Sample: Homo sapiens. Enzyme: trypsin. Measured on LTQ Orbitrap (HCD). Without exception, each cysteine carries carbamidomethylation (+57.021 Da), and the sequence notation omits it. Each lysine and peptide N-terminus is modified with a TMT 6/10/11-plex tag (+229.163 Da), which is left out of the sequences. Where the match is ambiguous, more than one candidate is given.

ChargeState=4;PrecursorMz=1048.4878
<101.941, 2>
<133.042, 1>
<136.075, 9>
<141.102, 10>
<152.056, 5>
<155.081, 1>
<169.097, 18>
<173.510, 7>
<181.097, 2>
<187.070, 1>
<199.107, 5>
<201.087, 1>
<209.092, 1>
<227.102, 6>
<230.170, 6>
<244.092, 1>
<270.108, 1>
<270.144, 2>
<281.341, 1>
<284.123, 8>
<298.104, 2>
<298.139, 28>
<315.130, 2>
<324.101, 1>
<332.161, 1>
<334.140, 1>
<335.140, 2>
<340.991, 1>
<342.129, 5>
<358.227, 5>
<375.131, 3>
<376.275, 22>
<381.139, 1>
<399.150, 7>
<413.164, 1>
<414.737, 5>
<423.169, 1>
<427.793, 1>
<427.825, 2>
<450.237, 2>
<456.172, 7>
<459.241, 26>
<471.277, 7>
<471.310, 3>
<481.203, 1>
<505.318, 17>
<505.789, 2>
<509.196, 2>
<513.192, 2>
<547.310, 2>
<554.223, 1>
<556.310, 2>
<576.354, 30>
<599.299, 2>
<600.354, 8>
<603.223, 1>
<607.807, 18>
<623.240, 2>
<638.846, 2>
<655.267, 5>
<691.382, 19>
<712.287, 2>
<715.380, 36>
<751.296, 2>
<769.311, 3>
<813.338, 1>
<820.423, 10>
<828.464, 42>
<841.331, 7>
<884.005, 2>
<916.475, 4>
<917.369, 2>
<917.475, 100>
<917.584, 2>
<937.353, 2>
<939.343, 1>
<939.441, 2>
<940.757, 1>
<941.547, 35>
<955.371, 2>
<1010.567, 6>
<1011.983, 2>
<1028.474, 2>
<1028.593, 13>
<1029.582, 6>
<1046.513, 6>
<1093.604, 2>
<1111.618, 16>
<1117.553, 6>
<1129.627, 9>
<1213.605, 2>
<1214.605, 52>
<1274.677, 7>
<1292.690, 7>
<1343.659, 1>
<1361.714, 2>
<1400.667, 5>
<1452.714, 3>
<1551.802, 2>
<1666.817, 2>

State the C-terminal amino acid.
Lysine [K].

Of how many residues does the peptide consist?
Peptide length = 35 residues.

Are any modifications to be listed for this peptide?
Negative.

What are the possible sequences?
1. QLEDILSTYCVDNNQGGPGEDGAQGEPAEPEDAEK - 99%

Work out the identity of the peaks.
376.275 is y1 +K; 505.318 is y2 +E; 576.354 is y3 +A; 691.382 is y4 +D; 820.423 is y5 +E; 917.475 is y6 +P; 459.241 is y6++; 1046.513 is y7 +E; 1117.553 is y8 +A; 1214.605 is y9 +P; 607.807 is y9++; 1343.659 is y10 +E; 1400.667 is y11 +G; 358.227 is b1 +Q; 471.310 is b2 +L; 600.354 is b3 +E; 715.380 is b4 +D; 828.464 is b5 +I; 941.547 is b6 +L; 1129.627 is b8 +ST; 1292.690 is b9 +Y; 1452.714 is b10 +C; 1666.817 is b12 +VD; 450.237 is y6-H2O++; 599.299 is y9-NH3++; 1010.567 is b7-H2O; 1111.618 is b8-H2O; 1274.677 is b9-H2O; 141.102 is int PA-CO; 155.081 is int GP; 169.097 is int PA; 187.070 is int GE; 199.107 is int EP-CO; 201.087 is int AE; 209.092 is int EP-H2O; 227.102 is int EP; 244.092 is int DGA; 284.123 is int PGE; 298.139 is int EPA; 315.130 is int QGE; 324.101 is int YC; 342.129 is int PED; 375.131 is int CVD; 399.150 is int PGED; 413.164 is int PEDA; 423.169 is int YCV; 456.172 is int PGEDG; 133.042 is immonium C(cam); 136.075 is immonium Y; 230.170 is cleaved tag

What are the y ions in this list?
y1, y2, y3, y4, y5, y6, y7, y8, y9, y10 and y11.

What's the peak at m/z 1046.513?
m/z: 1046.513 | Ion: y7 | Description: the last 7 residues (EPEDAEK), charge 1+